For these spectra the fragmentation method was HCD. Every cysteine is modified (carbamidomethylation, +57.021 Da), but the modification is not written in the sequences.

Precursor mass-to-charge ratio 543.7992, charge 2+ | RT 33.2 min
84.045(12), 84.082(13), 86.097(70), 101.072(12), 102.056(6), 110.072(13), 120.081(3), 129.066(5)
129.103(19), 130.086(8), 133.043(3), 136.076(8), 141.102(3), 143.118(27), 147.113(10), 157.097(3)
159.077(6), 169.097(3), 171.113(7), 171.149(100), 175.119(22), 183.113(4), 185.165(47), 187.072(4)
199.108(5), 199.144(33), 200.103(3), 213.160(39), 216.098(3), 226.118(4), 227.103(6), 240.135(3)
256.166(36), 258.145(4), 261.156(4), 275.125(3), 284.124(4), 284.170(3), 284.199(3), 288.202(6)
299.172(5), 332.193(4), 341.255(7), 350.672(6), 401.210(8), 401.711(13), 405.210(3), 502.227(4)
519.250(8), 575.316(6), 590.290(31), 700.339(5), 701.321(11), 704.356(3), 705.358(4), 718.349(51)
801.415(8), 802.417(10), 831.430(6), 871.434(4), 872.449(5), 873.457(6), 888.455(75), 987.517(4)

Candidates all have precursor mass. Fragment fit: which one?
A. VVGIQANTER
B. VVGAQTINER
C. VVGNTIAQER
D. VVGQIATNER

Result: A, VVGIQANTER.

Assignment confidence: 99%
Marked peaks: 84.05 imm. E-H2O, 86.10 imm. L/I, 101.07 imm. Q, 102.06 imm. E, 129.10 internal VG-CO, 143.12 internal GI-CO, 157.10 internal VG, 171.11 internal GI, 171.15 a2, 175.12 y1, 199.14 b2, 200.10 internal QA, 216.10 internal NT, 256.17 b3, 299.17 internal GIQ, 350.67 y6-H2O^2, 405.21 y3, 502.23 y4-NH3, 519.25 y4, 590.29 y5, 700.34 y6-H2O, 701.32 y6-NH3, 718.35 y6, 831.43 y7, 871.43 y8-NH3, 888.46 y8, 987.52 y9